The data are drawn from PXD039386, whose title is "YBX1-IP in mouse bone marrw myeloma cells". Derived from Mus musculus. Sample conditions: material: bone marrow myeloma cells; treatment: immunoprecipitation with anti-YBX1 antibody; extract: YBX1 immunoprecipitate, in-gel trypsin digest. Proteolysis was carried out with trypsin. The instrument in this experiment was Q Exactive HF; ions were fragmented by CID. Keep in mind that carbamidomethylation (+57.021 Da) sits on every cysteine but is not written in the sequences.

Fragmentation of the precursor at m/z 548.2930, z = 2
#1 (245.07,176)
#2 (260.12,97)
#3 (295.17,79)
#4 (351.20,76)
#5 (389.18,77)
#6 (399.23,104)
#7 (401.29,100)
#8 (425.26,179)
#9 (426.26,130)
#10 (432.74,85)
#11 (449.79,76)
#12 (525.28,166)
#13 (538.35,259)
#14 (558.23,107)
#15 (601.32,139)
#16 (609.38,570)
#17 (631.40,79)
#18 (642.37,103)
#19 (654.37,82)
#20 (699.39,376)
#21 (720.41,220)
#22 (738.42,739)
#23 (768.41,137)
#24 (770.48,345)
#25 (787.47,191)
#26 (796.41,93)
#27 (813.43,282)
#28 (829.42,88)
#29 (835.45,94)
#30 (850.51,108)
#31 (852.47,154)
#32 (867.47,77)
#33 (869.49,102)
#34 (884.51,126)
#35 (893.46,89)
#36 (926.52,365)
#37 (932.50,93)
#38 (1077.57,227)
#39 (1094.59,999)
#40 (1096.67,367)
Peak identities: 425.26 y3 +IHR, 538.35 y4 +L, 609.38 y5 +A, 738.42 y6 +E, 426.26 y7(2+) +I, 245.07 b2 +DE, 558.23 b5 +IEA, 720.41 y6-H2O
Proposed sequence: DEIEALIHR (0.99)
Mods: none
Calculated monoisotopic mass: 1094.5720 Da
Mass error: -0.5 ppm
Backbone bonds with an ion: 5 of 8
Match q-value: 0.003
From protein: Unconventional myosin-X (Myo10, F8VQB6)
Location: 1693-1701
Measured neutral mass: 1094.571 Da